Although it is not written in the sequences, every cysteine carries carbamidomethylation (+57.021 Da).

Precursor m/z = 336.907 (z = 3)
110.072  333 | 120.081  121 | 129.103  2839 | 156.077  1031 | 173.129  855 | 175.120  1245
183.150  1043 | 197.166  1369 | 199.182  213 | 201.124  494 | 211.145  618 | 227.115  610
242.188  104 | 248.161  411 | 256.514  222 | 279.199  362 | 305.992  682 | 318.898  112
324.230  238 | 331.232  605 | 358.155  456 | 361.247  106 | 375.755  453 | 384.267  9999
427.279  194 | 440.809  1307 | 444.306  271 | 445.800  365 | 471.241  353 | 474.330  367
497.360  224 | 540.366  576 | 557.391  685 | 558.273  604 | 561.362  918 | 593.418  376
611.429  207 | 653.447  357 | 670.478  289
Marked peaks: 175.120 is y1, 183.150 is internal IP-CO, 211.145 is internal IP, 242.188 is b2, 256.514 is y6+++, 279.199 is y4++, 324.230 is internal IPI, 331.232 is precursor-NH3+++, 375.755 is y6-NH3++, 384.267 is y6++, 427.279 is y3-NH3, 440.809 is y7++, 444.306 is y3, 540.366 is y4-NH3, 557.391 is y4, 593.418 is internal PIIIR, 653.447 is y5-NH3, 670.478 is y5
Likeliest peptide: KIPIIIRR (0.99)
Modified residues: none; Protein match: DNA-directed RNA polymerases I, II, and III subunit RPABC2 (POLR2F, P61218); Protein positions: 101-108; Precursor neutral mass: 1007.699 Da; Residues the ladder does not order: I6-R7

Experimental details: The sample was obtained from Homo sapiens. Proteolysis was carried out with trypsin. Fragmentation: HCD.